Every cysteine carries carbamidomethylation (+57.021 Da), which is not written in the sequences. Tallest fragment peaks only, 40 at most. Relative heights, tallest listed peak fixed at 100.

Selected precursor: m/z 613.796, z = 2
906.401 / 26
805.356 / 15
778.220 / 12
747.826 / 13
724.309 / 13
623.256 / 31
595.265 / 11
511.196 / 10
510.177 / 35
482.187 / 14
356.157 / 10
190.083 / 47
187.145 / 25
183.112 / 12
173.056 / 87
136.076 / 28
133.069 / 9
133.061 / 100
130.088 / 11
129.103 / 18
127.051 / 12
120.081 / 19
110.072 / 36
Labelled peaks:
133.061,y1
190.083,y2
510.177,b4
623.256,b5
724.309,b6
173.056,y2-NH3
595.265,a5
110.072,Imm-H
Sequences that fit:
  [Gln->pyro-Glu]-QTCHITVTLGN (0.99)
Monoisotopic mass: 1225.5761 Da; Share of listed intensity explained: 61%; Backbone bonds with an ion: 5 of 10; Protein match: Large ribosomal subunit protein uL22 (rplV, Q0K624); Residues: 99-109; Protein's organism: Cupriavidus necator; Residues the ladder does not order: Q1-H4, V7-L9

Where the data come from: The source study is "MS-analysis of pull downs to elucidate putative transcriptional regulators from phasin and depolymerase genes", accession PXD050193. Biological source: Cupriavidus necator H16. The peptides come from proteins digested with trypsin. The measurements were made on Q Exactive HF. Fragment peaks have been charge-reduced to 1+ wherever their charge could be determined.